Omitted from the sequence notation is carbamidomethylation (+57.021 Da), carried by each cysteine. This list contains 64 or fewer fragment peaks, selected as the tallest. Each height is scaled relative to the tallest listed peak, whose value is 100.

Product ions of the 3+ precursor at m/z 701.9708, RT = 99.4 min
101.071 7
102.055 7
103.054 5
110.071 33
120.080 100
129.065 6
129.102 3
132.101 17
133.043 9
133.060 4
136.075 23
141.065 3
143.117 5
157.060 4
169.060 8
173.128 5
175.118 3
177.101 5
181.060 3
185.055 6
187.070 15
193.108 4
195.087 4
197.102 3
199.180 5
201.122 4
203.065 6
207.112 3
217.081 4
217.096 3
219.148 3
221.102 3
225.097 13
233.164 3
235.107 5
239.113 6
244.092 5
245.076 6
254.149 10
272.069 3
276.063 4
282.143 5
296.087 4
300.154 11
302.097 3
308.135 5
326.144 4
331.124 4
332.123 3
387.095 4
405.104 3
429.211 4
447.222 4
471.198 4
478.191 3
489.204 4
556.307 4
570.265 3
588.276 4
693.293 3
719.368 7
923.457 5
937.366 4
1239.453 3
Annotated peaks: 132.101 y1; 556.307 y5; 719.368 y6; 923.457 y8; 187.070 b2; 300.154 b3; 447.222 b4; 937.366 b8; 169.060 b2-H2O; 282.143 b3-H2O; 429.211 b4-H2O; 102.055 a1; 173.128 int TV-CO; 185.055 int SD-H2O; 197.102 int SH-CO; 201.122 int TV; 203.065 int SD; 207.112 int FS-CO; 217.081 int DE-CO; 217.096 int FS-H2O; 221.102 int HT-H2O; 225.097 int SH; 235.107 int FS; 239.113 int HT; 244.092 int DQ; 245.076 int DE; 276.063 int CD; 302.097 int DEG; 308.135 int SHT-H2O; 326.144 int SHT; 331.124 int SDQ; 387.095 int CDE-H2O; 405.104 int CDE; 478.191 int FSDQ; 489.204 int YSHT; 101.071 immonium Q; 110.071 immonium H; 120.080 immonium F; 133.043 immonium C(cam); 136.075 immonium Y
Candidate peptides:
  EGIFSDQCDEGFYSHTVL (prob. 90%)
Formula: C92H130N22O33S; Error: +0.7 ppm; Cleavages seen: 8 of 17; Neutral mass: 2102.891 Da; Stretches of unproven order: E1-G2, S5-C8, D9-E10, G11-F12, S14-V17

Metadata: Derived from Brugia malayi. Proteolysis: trypsin. Setup: Q Exactive, HCD.